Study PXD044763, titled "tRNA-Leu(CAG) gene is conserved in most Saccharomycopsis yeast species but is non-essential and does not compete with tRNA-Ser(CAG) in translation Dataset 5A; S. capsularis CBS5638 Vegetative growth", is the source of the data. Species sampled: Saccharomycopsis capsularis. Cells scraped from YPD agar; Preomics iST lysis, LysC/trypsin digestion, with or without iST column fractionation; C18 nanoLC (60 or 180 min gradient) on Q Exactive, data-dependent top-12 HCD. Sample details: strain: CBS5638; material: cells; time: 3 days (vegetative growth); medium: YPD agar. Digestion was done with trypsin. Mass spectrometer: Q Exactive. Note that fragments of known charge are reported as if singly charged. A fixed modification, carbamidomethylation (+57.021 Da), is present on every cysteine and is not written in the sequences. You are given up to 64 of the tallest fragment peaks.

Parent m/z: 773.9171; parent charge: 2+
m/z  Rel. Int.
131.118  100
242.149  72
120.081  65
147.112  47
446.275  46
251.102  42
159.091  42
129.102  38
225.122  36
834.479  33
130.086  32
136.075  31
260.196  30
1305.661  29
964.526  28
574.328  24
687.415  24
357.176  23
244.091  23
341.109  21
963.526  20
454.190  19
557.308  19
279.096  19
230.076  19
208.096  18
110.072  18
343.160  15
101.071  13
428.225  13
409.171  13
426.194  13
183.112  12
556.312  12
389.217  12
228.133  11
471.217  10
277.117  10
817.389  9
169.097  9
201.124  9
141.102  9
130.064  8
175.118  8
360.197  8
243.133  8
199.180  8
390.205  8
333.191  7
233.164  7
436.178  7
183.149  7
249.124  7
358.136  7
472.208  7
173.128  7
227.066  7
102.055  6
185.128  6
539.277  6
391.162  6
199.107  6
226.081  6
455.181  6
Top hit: LQDNLEFLQWLK, firm
Elemental formula: C73H111N17O20; Monoisotopic mass: 1545.8191 Da; Error: +0.3 ppm; Explained intensity: 58%; Cleavages seen: 10 of 11; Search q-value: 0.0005; Neutral mass: 1545.820 Da; Order taken from the database: L1-Q2
Fragment matches:
- y1, 147.112
- y2, 260.196
- y3, 446.275
- y4, 574.328
- y5, 687.415
- y6, 834.479
- y7, 963.526
- b2, 242.149
- b3, 357.176
- b4, 471.217
- y1-18, 129.102
- y1-17, 130.086
- y4-17, 557.308
- b2-17, 225.122
- b4-17, 454.190
- int. NL, 228.133
- int. DN, 230.076
- int. LE, 243.133
- int. QD, 244.091
- int. EF-28, 249.124
- int. EF, 277.117
- int. DNL, 343.160
- int. QDN, 358.136
- int. FLQ, 389.217
- int. LQW, 428.225
- immonium Q, 101.071
- immonium E, 102.055
- immonium F, 120.081
- immonium W, 159.091